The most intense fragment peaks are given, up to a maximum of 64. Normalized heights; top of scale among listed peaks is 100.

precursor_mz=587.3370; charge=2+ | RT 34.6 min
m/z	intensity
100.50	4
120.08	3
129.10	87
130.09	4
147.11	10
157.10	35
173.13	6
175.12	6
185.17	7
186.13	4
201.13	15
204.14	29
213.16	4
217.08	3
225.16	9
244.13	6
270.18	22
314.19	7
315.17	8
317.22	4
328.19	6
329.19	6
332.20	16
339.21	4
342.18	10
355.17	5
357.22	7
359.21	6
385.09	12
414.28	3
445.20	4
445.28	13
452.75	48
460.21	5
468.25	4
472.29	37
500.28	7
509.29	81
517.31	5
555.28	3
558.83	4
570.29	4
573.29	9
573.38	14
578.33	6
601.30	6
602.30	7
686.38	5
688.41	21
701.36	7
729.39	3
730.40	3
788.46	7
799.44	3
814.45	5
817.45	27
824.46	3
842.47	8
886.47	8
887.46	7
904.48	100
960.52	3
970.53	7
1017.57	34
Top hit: GVISEDKIQGK
Match confidence: secure, 99%
Alternatives: none close
Mods: none
Elemental formula: C50H88N14O18
Monoisotopic mass: 1172.6401 Da
Share of listed intensity explained: 81%
Bonds covered: 10 of 10
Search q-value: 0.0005
From protein: Aldehyde-alcohol dehydrogenase (adhE, A0AB35G039)
Residues: 108-118
Residues whose order the peaks leave open: none
Labelled peaks: 129.10 [a2], 130.09 [y1-NH3], 147.11 [y1], 157.10 [b2], 173.13 [internal IS-CO], 185.17 [internal VI-CO], 186.13 [y2-H2O], 201.13 [internal IS], 204.14 [y2], 213.16 [internal VI], 217.08 [internal SE], 244.13 [internal DK], 270.18 [b3], 314.19 [y3-H2O], 315.17 [y3-NH3], 332.20 [y3], 339.21 [b4-H2O], 357.22 [b4], 445.20 [internal ISED], 445.28 [y4], 452.75 [y8 2+], 460.21 [internal SEDK], 468.25 [b5-H2O], 500.28 [y9-H2O 2+], 509.29 [y9 2+], 558.83 [y10 2+], 573.29 [a6], 573.38 [y5], 578.33 [p-H2O 2+], 601.30 [b6], 688.41 [y6], 729.39 [b7], 799.44 [y7-H2O], 817.45 [y7], 824.46 [b8-H2O], 842.47 [b8], 886.47 [y8-H2O], 887.46 [y8-NH3], 904.48 [y8], 970.53 [b9], 1017.57 [y9]

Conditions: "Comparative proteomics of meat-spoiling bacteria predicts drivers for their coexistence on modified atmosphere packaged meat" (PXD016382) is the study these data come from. The protease used was trypsin. The mass spectrometer used was Q Exactive HF-X, with HCD as the fragmentation method.